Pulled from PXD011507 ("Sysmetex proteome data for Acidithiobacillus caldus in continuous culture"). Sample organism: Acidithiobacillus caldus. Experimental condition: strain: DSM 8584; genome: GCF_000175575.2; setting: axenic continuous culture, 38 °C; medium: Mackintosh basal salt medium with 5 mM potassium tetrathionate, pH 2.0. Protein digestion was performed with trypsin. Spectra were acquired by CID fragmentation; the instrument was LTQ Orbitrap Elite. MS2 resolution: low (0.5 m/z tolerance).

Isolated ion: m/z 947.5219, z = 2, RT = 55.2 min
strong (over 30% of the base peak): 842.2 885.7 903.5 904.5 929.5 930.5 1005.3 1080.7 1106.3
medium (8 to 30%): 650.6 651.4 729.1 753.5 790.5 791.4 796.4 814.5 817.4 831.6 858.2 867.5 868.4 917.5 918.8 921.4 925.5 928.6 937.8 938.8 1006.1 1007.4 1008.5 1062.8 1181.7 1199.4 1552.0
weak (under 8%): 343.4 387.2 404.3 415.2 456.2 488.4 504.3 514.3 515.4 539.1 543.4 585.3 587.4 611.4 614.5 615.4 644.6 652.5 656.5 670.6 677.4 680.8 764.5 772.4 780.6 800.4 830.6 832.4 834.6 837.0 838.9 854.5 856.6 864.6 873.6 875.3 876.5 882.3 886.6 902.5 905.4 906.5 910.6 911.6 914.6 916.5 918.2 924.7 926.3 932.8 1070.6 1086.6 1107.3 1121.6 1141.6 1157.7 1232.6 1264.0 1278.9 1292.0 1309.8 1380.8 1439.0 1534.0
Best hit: DTVVVAQTPETPSLLPAR
P(correct): 90%
Runners-up: nothing close
Formula: C83H140N22O28 | Monoisotopic mass: 1893.0207 Da | Precursor error: +4.5 ppm | Intensity explained: 17% | Measured neutral mass: 1893.029 Da | Residues the ladder does not order: D1-V4, P9-E10, S13-L14, P16-R18
Assignments:
- 343.4: y3
- 387.2: a4
- 415.2: b4
- 456.2: y4
- 514.3: b5
- 585.3: b6
- 656.5: y6
- 753.5: y7
- 796.4: b8-H2O
- 814.5: b8
- 854.5: y8
- 1062.8: y10-H2O
- 1080.7: y10
- 1141.6: b11
- 1181.7: y11
- 1309.8: y12
- 1380.8: y13
- 1439.0: b14
- 1534.0: b15-H2O
- 1552.0: b15